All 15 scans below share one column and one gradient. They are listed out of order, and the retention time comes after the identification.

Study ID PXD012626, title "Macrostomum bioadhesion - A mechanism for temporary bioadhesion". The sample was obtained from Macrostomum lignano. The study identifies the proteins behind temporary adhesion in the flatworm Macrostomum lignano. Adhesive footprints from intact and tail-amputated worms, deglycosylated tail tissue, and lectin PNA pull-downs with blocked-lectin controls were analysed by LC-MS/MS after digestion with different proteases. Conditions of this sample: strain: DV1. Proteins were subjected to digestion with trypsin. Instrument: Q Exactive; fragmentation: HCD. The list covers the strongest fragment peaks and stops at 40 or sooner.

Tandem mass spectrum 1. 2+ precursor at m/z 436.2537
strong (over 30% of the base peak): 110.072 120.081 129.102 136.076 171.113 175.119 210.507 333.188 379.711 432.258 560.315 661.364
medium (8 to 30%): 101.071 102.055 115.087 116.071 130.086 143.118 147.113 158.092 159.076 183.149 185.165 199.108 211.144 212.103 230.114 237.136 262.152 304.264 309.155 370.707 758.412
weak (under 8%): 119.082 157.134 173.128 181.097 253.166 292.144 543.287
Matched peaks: [(101.07, "imm Q"), (143.12, "internal VA-CO"), (158.09, "y1-NH3"), (159.08, "internal AS"), (171.11, "internal VA"), (175.12, "y1"), (181.10, "internal PT-H2O"), (183.15, "a2"), (199.11, "internal PT"), (211.14, "b2"), (212.10, "internal TQ-H2O"), (230.11, "internal TQ"), (262.15, "y2"), (333.19, "y3"), (370.71, "y7-H2O 2+"), (379.71, "y7 2+"), (432.26, "y4"), (543.29, "y5-NH3"), (560.32, "y5"), (661.36, "y6"), (758.41, "y7")]
Proposed peptide: LPTQVASR
How sure: 0.99
Recorded at 20.7 min

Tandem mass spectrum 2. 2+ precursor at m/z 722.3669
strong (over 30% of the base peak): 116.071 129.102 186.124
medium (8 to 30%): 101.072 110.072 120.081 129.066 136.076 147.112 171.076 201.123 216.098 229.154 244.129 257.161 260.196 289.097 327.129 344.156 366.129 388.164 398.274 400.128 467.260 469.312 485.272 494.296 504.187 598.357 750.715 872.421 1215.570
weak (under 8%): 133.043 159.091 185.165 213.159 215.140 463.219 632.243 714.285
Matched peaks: [(101.07, "imm Q"), (116.07, "y1"), (133.04, "imm C(cam)"), (216.10, "b2"), (229.15, "y2"), (257.16, "internal AGK"), (327.13, "b3-NH3"), (344.16, "b3"), (388.16, "internal C[Carbamidomethyl]QV"), (398.27, "internal GKVL"), (504.19, "b4"), (632.24, "b5"), (714.29, "b6-NH3"), (1215.57, "b11")]
Proposed peptide: TNQC[Carbamidomethyl]QVEAGKVLP
How sure: 0.99
Recorded at 30.2 min

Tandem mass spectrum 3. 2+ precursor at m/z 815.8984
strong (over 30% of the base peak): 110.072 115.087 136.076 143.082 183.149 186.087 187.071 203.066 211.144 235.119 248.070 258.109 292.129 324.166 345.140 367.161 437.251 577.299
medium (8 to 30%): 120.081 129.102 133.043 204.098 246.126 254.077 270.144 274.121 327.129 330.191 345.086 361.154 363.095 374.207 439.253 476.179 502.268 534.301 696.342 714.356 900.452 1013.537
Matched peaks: [(110.07, "imm H"), (115.09, "a2"), (133.04, "imm C(cam)"), (136.08, "imm Y"), (143.08, "b2"), (183.15, "internal PL-CO"), (186.09, "y2-H2O"), (187.07, "y2-NH3"), (203.07, "internal DS"), (204.10, "y2"), (211.14, "internal PL"), (235.12, "internal HP"), (246.13, "internal C[Carbamidomethyl]L-CO"), (248.07, "internal SC[Carbamidomethyl]"), (258.11, "b3"), (274.12, "internal C[Carbamidomethyl]L"), (292.13, "internal YQ"), (324.17, "internal SVH"), (327.13, "b4-H2O"), (345.09, "internal DSC[Carbamidomethyl]-H2O"), (345.14, "b4"), (361.15, "internal SC[Carbamidomethyl]L"), (363.10, "internal DSC[Carbamidomethyl]"), (367.16, "y3"), (374.21, "internal PLY"), (437.25, "internal ISVH"), (476.18, "internal DSC[Carbamidomethyl]L"), (502.27, "internal PLYQ"), (577.30, "y5"), (714.36, "y6"), (900.45, "y8"), (1013.54, "y9")]
Proposed peptide: AADSC[Carbamidomethyl]LISVHPLYQG
How sure: 0.99
Recorded at 41.9 min

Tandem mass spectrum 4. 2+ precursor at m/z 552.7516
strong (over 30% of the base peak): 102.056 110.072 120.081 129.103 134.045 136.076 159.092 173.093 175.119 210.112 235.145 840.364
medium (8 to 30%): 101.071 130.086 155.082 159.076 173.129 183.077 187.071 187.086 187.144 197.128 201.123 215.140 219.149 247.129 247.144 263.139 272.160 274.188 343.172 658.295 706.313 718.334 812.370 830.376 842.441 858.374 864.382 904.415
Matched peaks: [(102.06, "a1"), (134.05, "y1"), (159.09, "imm W"), (173.09, "a2"), (183.08, "b2-H2O"), (247.13, "y2"), (343.17, "internal ERG"), (718.33, "y6"), (830.38, "a7"), (840.36, "b7-H2O"), (858.37, "b7"), (904.42, "y7")]
Proposed peptide: EAWERGEID
How sure: 0.98
Recorded at 28.4 min

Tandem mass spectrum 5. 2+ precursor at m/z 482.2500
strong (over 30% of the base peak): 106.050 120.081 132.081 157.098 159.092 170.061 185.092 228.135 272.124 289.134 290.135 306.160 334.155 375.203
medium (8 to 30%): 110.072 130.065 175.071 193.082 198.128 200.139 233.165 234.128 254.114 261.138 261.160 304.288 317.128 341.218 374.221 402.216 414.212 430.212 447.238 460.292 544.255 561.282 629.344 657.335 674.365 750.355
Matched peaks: [(106.05, "y1"), (120.08, "imm F"), (157.10, "internal PS-CO"), (159.09, "imm W"), (175.07, "y2-H2O"), (185.09, "internal PS"), (193.08, "y2"), (200.14, "internal LN-CO"), (228.14, "internal LN"), (233.17, "internal FL-CO"), (261.16, "internal FL"), (272.12, "y3-H2O"), (290.14, "y3"), (306.16, "a2"), (334.16, "b2"), (341.22, "internal LNL"), (375.20, "internal FLN"), (447.24, "b3"), (544.26, "b4-NH3"), (561.28, "b4"), (657.34, "b5-NH3"), (674.37, "b5")]
Proposed peptide: WFLNLPSS
How sure: 0.99
Recorded at 58.1 min

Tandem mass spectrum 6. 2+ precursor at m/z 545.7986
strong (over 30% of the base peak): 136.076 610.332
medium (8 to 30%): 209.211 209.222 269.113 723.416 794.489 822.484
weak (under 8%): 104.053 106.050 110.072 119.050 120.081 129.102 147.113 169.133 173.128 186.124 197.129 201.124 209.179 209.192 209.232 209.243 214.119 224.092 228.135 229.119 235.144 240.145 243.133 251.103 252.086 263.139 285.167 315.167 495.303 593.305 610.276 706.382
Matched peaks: [(106.05, "y1"), (136.08, "imm Y"), (201.12, "internal LD-CO"), (229.12, "internal LD"), (235.14, "internal VY-CO"), (251.10, "y2-H2O"), (263.14, "internal VY"), (269.11, "y2"), (285.17, "b2"), (495.30, "b4"), (593.31, "b5-NH3"), (610.33, "b5"), (723.42, "b6"), (794.49, "a7"), (822.48, "b7")]
Proposed peptide: RQPLDLVYS
How sure: 0.99
Recorded at 37.1 min

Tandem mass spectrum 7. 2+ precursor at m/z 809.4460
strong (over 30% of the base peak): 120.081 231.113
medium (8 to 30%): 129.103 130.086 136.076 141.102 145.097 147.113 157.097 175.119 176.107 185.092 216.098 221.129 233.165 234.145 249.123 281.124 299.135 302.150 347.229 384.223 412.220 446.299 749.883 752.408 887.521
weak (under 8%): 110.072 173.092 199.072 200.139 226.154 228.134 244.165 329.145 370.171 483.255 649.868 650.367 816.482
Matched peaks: [(120.08, "imm F"), (129.10, "y1-H2O"), (130.09, "y1-NH3"), (145.10, "internal TA-CO"), (147.11, "y1"), (157.10, "internal PS-CO"), (173.09, "internal TA"), (185.09, "internal PS"), (200.14, "internal NL-CO"), (221.13, "a2"), (228.13, "internal NL"), (231.11, "b2-H2O"), (234.15, "y2"), (249.12, "b2"), (281.12, "internal PSN-H2O"), (299.14, "internal PSN"), (302.15, "b3-H2O"), (329.15, "internal AEQ"), (347.23, "y3"), (370.17, "internal APSN"), (412.22, "internal PSNL"), (446.30, "y4"), (483.26, "internal PSNLA"), (649.87, "y12 2+"), (650.37, "y12 2+ 13C"), (816.48, "y7"), (887.52, "y8")]
Proposed peptide: FTAPSNLAEQLVLSK
How sure: 0.99
Recorded at 48.7 min

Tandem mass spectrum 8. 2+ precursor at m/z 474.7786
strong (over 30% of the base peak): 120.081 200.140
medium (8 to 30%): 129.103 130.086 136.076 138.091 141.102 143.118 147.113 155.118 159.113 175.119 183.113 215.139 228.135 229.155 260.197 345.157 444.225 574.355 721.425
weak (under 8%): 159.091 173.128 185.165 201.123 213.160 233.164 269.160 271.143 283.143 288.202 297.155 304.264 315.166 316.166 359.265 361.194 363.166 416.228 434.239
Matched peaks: [(120.08, "imm F"), (129.10, "y1-H2O"), (130.09, "y1-NH3"), (147.11, "y1"), (173.13, "internal TV-CO"), (183.11, "internal TV-H2O"), (185.17, "internal VL-CO"), (200.14, "a2"), (201.12, "internal TV"), (213.16, "internal VL"), (228.14, "b2"), (260.20, "y2"), (315.17, "internal GGTV"), (359.27, "y3"), (363.17, "internal FGGT"), (574.36, "y6"), (721.43, "y7")]
Proposed peptide: NLFGGTVLK
How sure: 0.99
Recorded at 38.7 min

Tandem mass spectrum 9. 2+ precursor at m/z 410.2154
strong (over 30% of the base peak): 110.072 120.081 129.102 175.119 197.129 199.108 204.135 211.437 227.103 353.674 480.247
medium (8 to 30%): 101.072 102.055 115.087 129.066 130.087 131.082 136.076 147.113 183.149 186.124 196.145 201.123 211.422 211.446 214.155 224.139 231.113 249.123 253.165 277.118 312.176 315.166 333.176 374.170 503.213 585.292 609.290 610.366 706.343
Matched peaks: [(102.06, "imm E"), (120.08, "imm F"), (129.10, "y1-H2O"), (130.09, "y1-NH3"), (147.11, "y1"), (183.15, "a2"), (186.12, "y2-H2O"), (204.14, "y2"), (315.17, "y3-H2O"), (333.18, "y3"), (353.67, "y6 2+"), (374.17, "internal PEF"), (480.25, "y4"), (503.21, "internal PEFE"), (609.29, "y5"), (706.34, "y6")]
Proposed peptide: LPEFEGK
How sure: 0.99
Recorded at 27.5 min

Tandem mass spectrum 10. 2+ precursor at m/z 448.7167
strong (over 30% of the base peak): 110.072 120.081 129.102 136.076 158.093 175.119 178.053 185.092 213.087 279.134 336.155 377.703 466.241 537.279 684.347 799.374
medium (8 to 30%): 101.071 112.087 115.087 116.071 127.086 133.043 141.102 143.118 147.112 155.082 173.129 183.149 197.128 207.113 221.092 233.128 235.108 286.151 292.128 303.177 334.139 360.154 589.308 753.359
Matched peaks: [(112.09, "imm R-NH3"), (120.08, "imm F"), (136.08, "imm Y"), (158.09, "y1-NH3"), (175.12, "y1"), (185.09, "a2"), (207.11, "internal AY-CO"), (213.09, "b2"), (221.09, "internal YG"), (235.11, "internal AY"), (286.15, "y3-NH3"), (292.13, "internal AYG"), (303.18, "y3"), (334.14, "internal DFA"), (360.15, "b3"), (466.24, "y4"), (537.28, "y5"), (684.35, "y6"), (799.37, "y7")]
Proposed peptide: PDFAYGAR
How sure: 0.99
Recorded at 26.2 min

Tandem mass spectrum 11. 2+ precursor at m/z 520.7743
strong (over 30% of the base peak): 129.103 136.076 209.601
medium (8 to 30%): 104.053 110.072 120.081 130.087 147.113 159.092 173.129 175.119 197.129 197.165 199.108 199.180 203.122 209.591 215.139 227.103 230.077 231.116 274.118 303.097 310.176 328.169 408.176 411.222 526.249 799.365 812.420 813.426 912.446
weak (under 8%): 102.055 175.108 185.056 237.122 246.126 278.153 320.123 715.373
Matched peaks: [(129.10, "y1-H2O"), (130.09, "y1-NH3"), (136.08, "imm Y"), (147.11, "y1"), (159.09, "imm W"), (310.18, "y2"), (411.22, "y3"), (526.25, "y4"), (799.37, "y6"), (912.45, "y7")]
Proposed peptide: KLSWDTYK
How sure: 0.99
Recorded at 28.5 min

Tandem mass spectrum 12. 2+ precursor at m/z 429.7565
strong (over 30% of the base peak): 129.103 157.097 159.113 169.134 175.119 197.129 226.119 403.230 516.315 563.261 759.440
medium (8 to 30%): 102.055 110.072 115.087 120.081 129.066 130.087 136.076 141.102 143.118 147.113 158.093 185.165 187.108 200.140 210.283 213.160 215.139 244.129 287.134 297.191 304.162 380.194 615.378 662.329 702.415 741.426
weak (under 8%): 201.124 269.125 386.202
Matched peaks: [(102.06, "imm E"), (129.10, "a2"), (157.10, "b2"), (158.09, "y1-NH3"), (159.11, "internal SV-CO"), (175.12, "y1"), (185.17, "internal VL-CO"), (187.11, "internal SV"), (213.16, "internal VL"), (226.12, "b3-H2O"), (244.13, "b3"), (287.13, "y2-NH3"), (304.16, "y2"), (386.20, "y3-NH3"), (403.23, "y3"), (516.32, "y4"), (615.38, "y5"), (702.42, "y6"), (741.43, "y7-H2O"), (759.44, "y7")]
Proposed peptide: VGSVLVER
How sure: 0.99
Recorded at 24.8 min

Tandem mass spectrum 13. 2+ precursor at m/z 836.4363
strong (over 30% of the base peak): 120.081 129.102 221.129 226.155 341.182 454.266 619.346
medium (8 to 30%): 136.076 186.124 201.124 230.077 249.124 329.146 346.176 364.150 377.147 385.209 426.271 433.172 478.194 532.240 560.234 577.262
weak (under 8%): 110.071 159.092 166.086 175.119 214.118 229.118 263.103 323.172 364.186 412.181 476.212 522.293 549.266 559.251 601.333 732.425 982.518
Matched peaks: [(120.08, "imm F"), (136.08, "imm Y"), (166.09, "y1"), (186.12, "internal NV-CO"), (201.12, "internal SI"), (214.12, "internal NV"), (221.13, "a2"), (226.16, "internal PK"), (229.12, "internal DL"), (230.08, "internal DN"), (249.12, "b2"), (263.10, "internal FD"), (329.15, "internal DNV"), (341.18, "internal PKD"), (346.18, "internal IYS-H2O"), (364.15, "b3"), (364.19, "internal IYS"), (377.15, "internal FDN"), (426.27, "internal SIPK"), (454.27, "internal IPKD"), (476.21, "internal FDNV"), (478.19, "b4"), (522.29, "y4"), (549.27, "a5"), (559.25, "b5-H2O"), (560.23, "b5-NH3"), (577.26, "b5"), (601.33, "y5-H2O"), (619.35, "y5"), (732.43, "y6"), (982.52, "y8")]
Proposed peptide: TFDNVIYSIPKDLF
How sure: 0.99
Recorded at 61.1 min

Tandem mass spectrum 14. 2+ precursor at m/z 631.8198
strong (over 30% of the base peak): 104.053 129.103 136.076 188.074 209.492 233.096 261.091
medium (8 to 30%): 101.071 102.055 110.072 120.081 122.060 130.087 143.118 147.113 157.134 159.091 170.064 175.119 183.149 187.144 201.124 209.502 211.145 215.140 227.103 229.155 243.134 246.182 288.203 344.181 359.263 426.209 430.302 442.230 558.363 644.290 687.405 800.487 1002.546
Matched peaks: [(101.07, "imm Q"), (102.06, "imm E"), (104.05, "imm M"), (129.10, "y1-H2O"), (130.09, "y1-NH3"), (147.11, "y1"), (215.14, "internal LE-CO"), (229.16, "y2-NH3"), (233.10, "a2"), (243.13, "internal LE"), (246.18, "y2"), (261.09, "b2"), (359.26, "y3"), (430.30, "y4"), (442.23, "internal LEQA"), (558.36, "y5"), (687.41, "y6"), (800.49, "y7"), (1002.55, "y9")]
Proposed peptide: MESDLEQALVK
How sure: 0.99
Recorded at 36.8 min

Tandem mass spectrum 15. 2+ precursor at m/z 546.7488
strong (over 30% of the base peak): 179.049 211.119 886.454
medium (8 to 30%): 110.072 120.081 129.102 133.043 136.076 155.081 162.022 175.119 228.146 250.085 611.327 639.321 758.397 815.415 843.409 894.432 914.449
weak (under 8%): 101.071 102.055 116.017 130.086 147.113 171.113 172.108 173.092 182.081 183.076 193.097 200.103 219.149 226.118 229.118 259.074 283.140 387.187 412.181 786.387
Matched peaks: [(101.07, "imm Q"), (102.06, "imm E"), (120.08, "imm F"), (133.04, "imm C(cam)"), (155.08, "internal PG"), (179.05, "y1"), (211.12, "b2-NH3"), (228.15, "b2"), (250.09, "y2"), (283.14, "internal PGQ"), (412.18, "internal PGQE"), (611.33, "a6"), (639.32, "b6"), (758.40, "a7"), (786.39, "b7"), (815.42, "a8"), (843.41, "b8"), (886.45, "a9"), (914.45, "b9")]
Proposed peptide: ARPGQEFGAC[Carbamidomethyl]
How sure: 0.99
Recorded at 23.0 min